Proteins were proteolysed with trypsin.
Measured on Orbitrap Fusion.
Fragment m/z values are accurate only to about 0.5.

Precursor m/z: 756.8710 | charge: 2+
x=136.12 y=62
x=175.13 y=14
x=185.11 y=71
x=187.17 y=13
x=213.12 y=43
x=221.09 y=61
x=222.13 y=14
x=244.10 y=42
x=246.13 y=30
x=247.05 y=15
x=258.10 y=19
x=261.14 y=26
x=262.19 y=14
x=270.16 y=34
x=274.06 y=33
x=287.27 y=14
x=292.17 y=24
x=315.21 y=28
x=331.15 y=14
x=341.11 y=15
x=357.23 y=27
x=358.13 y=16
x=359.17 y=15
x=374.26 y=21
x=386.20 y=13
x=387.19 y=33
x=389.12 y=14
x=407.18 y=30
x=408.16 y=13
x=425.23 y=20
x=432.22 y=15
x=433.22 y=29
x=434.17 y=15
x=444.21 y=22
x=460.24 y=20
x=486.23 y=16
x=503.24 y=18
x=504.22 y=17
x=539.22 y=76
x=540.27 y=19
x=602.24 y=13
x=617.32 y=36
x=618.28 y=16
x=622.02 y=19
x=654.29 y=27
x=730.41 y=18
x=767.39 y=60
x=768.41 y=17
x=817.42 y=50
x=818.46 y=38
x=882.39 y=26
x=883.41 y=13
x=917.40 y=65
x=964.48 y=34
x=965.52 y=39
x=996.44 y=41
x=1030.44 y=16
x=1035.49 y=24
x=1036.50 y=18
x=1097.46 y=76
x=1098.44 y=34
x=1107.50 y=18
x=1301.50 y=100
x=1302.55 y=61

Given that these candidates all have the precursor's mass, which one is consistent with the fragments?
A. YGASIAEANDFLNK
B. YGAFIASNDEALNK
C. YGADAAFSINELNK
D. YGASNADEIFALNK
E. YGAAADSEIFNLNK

YGADAAFSINELNK, option C.

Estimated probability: 99%
Ions assigned:
- y2, 261.14
- y3, 374.26
- y4, 503.24
- y5, 617.32
- y6, 730.41
- y7, 817.42
- y8, 964.48
- y9, 1035.49
- b2, 221.09
- b3, 292.17
- b4, 407.18
- y2-NH3, 244.10
- y3-NH3, 357.23
- y4-NH3, 486.23
- b3-H2O, 274.06
- b4-H2O, 389.12
- b5-H2O, 460.24
- y5 M+1, 618.28
- y9 M+1, 1036.50